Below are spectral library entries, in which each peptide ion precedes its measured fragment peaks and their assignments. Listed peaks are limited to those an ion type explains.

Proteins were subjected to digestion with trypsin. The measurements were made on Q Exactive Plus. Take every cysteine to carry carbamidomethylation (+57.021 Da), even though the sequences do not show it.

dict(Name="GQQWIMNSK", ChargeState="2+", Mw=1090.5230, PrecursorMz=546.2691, peak_list=[(84.045, 0.28, "immonium Q-NH3"), (84.081, 0.19, "immonium K-NH3"), (86.097, 1.00, "immonium L/I"), (101.071, 0.46, "immonium Q"), (129.102, 0.90, "y1-H2O"), (147.112, 0.24, "y1"), (159.091, 0.17, "immonium W"), (169.060, 0.46, "b2-NH3"), (186.087, 0.65, "b2"), (234.144, 0.23, "y2"), (348.190, 0.30, "y3"), (444.722, 0.24, "y7-H2O 2+"), (479.228, 0.64, "y4"), (592.312, 0.43, "y5"), (778.394, 0.40, "y6"), (889.426, 0.28, "y7-NH3"), (906.447, 0.21, "y7")])
Estimated confidence: firm, 99%